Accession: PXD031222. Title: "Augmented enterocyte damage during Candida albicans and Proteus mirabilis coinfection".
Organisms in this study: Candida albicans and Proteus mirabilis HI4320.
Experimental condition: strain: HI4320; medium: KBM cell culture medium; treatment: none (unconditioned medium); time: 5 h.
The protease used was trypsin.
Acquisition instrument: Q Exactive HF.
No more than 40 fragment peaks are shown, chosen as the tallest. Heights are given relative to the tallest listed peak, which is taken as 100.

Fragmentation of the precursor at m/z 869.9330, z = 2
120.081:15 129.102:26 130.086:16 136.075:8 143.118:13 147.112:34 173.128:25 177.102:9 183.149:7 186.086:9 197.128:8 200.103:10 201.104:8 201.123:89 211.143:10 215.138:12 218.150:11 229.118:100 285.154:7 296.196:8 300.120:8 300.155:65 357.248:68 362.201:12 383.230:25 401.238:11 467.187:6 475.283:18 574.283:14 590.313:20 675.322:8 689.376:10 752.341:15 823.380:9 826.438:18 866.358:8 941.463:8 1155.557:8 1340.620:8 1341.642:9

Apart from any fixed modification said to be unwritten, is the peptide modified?
Negative.

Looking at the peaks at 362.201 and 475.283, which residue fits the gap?
The separation is 113.082, consistent with leucine or isoleucine (L/I) at residue mass 113.084.

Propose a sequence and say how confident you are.
  DLAVNADVDHVDLGSAK, probability 99%

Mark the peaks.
{"129.102": "y1-H2O", "130.086": "y1-NH3", "147.112": "y1", "186.086": "internal NA", "201.123": "a2", "218.150": "y2", "229.118": "b2", "285.154": "internal AVN", "300.155": "b3", "362.201": "y4", "467.187": "internal DVDH", "475.283": "y5", "590.313": "y6", "689.376": "y7", "752.341": "b15-H2O++", "826.438": "y8", "941.463": "y9", "1155.557": "y11", "1340.620": "y13"}